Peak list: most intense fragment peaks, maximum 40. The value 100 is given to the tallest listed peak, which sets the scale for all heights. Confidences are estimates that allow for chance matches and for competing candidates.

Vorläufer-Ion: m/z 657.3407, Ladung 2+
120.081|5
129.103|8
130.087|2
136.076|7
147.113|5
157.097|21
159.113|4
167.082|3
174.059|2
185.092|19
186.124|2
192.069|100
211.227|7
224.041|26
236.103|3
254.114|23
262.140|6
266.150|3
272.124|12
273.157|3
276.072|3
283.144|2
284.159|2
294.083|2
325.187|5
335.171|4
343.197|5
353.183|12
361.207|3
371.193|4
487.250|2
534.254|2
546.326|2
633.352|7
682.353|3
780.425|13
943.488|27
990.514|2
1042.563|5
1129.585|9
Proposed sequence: SPSVYFSGKVDK (confidence 99%)
Mods: none
Theoretical neutral mass: 1312.6663 Da
Intensity explained: 56%
Backbone bonds with an ion: 9 of 11
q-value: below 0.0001
Source protein: DNA-directed RNA polymerase subunit beta (rpoB, P37870)
Location: 141-152
Organism: Bacillus subtilis
Measured neutral mass: 1312.667 Da
Order taken from the database: S1-P2, G8-K9
Assigned peaks:
mz,ion
120.08,immonium F
129.10,y1-H2O
130.09,y1-NH3
136.08,immonium Y
147.11,y1
157.10,a2
167.08,b2-H2O
185.09,b2
186.12,internal-GK
254.11,b3-H2O
262.14,y2
266.15,internal-PSV-H2O
272.12,b3
273.16,internal-SGK
284.16,internal-PSV
343.20,y3-H2O
353.18,b4-H2O
361.21,y3
371.19,b4
534.25,b5
546.33,y5
633.35,y6
780.43,y7
943.49,y8
1042.56,y9
1129.59,y10

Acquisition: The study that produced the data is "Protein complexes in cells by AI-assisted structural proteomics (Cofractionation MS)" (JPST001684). Organism of origin: Bacillus subtilis subsp. subtilis str. 168. The sample: strain: 168. The digestion used trypsin. Measured on Q Exactive.